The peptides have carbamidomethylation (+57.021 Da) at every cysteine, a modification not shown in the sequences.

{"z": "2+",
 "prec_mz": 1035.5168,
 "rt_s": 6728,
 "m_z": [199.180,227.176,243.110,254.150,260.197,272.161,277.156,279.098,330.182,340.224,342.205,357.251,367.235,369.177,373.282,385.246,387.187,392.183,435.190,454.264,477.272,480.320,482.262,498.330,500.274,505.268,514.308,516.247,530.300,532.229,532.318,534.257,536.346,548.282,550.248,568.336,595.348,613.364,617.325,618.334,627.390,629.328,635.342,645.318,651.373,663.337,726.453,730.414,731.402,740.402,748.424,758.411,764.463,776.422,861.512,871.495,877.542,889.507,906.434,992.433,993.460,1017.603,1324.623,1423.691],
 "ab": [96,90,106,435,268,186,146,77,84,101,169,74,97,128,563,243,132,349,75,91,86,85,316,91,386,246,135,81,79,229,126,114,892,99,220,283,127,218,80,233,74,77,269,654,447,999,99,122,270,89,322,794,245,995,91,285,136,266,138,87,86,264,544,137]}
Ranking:
- VDATFIVPAYSPEFEAWK (very likely, 90%)
Explained intensity: 10%
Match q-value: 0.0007
Measured neutral mass: 2069.019 Da
Stretches of unproven order: V1-T4, P8-Y10, P12-K18
Labelled peaks: {"y11": 1324.623, "y7": 906.434, "y12": 1423.691, "b4": 387.187, "b4-H2O": 369.177, "b5": 534.257, "y8": 993.460, "b5-H2O": 516.247, "b6-H2O": 629.328}

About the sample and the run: The biological material was derived from Bombyx mori. The sample: material: whole animal; time: pupa, day 3 post-pupation; stage: pupa. The proteins underwent trypsin digestion. Measured on Orbitrap Exploris 480 (HCD).